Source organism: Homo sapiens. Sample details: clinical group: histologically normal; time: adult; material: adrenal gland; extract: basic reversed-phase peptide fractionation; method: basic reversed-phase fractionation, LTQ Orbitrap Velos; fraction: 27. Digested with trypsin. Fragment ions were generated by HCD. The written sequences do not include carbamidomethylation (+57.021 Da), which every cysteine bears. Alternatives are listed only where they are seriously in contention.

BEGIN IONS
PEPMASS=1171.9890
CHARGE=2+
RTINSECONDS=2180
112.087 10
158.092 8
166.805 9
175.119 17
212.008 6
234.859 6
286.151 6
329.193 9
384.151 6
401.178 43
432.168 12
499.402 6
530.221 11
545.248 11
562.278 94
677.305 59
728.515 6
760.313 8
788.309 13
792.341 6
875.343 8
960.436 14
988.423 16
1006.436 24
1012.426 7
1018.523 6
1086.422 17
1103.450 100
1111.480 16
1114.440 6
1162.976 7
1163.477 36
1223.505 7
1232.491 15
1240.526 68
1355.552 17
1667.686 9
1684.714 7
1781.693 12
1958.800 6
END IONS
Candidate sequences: {"REDEEESLN[Deamidated]EVGYDDIGGCR": 0.99}
Modified residues: deamidation on N9
Elemental formula: C93H143N27O42S
Monoisotopic mass: 2341.9605 Da
Mass error: +1.3 ppm
Intensity explained: 85%
Bonds covered: 12 of 19
Protein: Transitional endoplasmic reticulum ATPase (VCP, P55072)
Residues: 191-210
Taxon: Homo sapiens
Neutral mass: 2341.963 Da
Annotated peaks:
- 1103.450: b9
- 562.278: y5
- 1240.526: y11
- 677.305: y6
- 401.178: b3
- 1163.477: precursor-17^2
- 175.119: y1
- 1086.422: b9-17
- 1355.552: y12
- 988.423: b8
- 1111.480: y10
- 1232.491: b10
- 788.309: b6
- 432.168: y4-17
- 1781.693: b15
- 545.248: y5-17
- 530.221: b4
- 112.087: imm. R-17
- 1667.686: y15-17
- 875.343: b7
- 760.313: a6
- 158.092: y1-17
- 1223.505: y11-17
- 1162.976: precursor-18^2
- 1684.714: y15
- 384.151: b3-17
- 286.151: b2